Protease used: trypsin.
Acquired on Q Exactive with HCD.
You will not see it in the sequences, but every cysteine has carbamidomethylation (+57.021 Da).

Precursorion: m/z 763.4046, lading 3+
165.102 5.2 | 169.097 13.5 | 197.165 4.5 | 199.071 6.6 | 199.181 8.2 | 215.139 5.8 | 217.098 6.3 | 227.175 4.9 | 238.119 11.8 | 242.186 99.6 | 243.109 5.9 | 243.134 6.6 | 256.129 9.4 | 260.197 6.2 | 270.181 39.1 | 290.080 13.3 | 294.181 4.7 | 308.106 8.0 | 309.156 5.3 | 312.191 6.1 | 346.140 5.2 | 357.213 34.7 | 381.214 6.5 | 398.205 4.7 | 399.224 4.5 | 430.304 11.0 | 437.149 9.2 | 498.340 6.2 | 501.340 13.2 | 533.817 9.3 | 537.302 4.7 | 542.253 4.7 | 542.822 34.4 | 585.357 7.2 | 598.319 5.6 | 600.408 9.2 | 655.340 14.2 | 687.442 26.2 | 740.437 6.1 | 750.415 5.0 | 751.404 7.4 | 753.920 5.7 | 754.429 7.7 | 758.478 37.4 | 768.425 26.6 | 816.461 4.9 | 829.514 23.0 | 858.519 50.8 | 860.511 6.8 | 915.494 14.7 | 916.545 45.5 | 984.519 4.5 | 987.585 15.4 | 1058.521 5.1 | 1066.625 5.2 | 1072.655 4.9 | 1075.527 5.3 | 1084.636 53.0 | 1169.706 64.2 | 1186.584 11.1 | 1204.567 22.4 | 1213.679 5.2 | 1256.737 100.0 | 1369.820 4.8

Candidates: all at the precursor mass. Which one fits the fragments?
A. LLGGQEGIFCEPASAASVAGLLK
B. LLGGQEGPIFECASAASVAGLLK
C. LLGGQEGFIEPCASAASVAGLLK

A, namely LLGGQEGIFCEPASAASVAGLLK.

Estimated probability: 0.99
Peak labels:
260.197 y2 +LK
430.304 y4 +GL
501.340 y5 +A
600.408 y6 +V
687.442 y7 +S
758.478 y8 +A
829.514 y9 +A
916.545 y10 +S
987.585 y11 +A
1084.636 y12 +P
542.822 y12++
1213.679 y13 +E
227.175 b2 +LL
598.319 b6
655.340 b7 +G
768.425 b8 +I
915.494 b9 +F
1075.527 b10 +C
1204.567 b11 +E
242.186 y2-H2O
1066.625 y12-H2O
533.817 y12-H2O++
750.415 b8-H2O
751.404 b8-NH3
199.181 a2
238.119 internal PAS-H2O
243.109 internal GGQ
256.129 internal PAS
398.205 internal PASAA
437.149 internal FCE